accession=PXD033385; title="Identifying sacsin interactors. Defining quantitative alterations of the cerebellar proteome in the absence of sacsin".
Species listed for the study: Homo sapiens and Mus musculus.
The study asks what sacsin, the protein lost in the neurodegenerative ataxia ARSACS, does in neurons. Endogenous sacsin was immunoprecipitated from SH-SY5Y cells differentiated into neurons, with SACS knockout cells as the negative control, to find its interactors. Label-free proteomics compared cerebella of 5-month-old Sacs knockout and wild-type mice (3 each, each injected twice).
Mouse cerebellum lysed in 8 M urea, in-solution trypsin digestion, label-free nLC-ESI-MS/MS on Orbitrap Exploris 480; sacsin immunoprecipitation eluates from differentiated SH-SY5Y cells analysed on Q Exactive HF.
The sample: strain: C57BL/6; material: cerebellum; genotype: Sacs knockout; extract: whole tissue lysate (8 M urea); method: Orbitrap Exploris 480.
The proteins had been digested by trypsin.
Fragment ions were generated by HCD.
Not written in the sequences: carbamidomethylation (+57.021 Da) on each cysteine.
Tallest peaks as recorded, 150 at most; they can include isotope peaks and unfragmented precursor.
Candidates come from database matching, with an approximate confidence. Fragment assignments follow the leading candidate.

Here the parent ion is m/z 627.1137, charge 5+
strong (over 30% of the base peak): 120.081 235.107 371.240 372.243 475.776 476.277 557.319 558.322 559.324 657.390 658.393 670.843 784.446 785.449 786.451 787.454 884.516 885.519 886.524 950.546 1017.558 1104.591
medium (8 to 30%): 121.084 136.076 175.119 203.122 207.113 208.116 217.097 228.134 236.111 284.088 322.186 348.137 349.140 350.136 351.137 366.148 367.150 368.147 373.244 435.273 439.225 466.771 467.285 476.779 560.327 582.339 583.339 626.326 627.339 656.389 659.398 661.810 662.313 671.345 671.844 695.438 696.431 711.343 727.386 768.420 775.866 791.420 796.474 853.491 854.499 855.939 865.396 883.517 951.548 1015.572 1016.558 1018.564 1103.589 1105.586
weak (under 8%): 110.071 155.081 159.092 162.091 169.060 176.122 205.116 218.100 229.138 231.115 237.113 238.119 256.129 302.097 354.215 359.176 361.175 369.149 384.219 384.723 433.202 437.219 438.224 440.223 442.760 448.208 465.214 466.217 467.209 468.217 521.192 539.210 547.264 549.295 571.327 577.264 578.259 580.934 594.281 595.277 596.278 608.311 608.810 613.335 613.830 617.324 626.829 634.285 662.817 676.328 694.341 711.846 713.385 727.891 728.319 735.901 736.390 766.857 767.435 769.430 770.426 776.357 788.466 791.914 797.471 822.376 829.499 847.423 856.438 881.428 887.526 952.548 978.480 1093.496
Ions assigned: 175.119 -> y(1), 322.186 -> y(2), 865.396 -> y(6), 433.202 -> y(6)++, 978.480 -> y(7), 1093.496 -> y(8), 547.264 -> y(8)++, 661.810 -> y(10)++, 711.343 -> y(11)++, 775.866 -> y(12)++, 371.240 -> b(3), 829.499 -> b(7), 549.295 -> b(9)++, 613.335 -> b(10)++, 670.843 -> b(11)++, 727.386 -> b(12)++, 791.420 -> b(13)++, 855.939 -> b(14)++, 766.857 -> y(12)-H2O++, 354.215 -> b(3)-NH3, 847.423 -> b(14)-NH3++, 110.071 -> imm H, 120.081 -> imm F, 136.076 -> imm Y, 121.084 -> imm F isotope, 176.122 -> y(1) isotope, 662.313 -> y(10)++ isotope, 662.817 -> y(10)++ 2nd isotope, 671.345 -> b(11)++ isotope, 671.844 -> b(11)++ 2nd isotope, 711.846 -> y(11)++ isotope, 727.891 -> b(12)++ isotope, 856.438 -> b(14)++ isotope
Candidate: LRTMLITHMQDLQEVTQDLHYENFR
Confidence in the match: 0.99
Modified residues: none
Chemical formula: C136H215N39O42S2
Precursor error: -0.2 ppm
Bond coverage: 14 of 24
Measured neutral mass: 3130.532 Da
Order not shown by the fragments: L1-T3, M4-T7, H8-M9, T16-Q17, H20-N23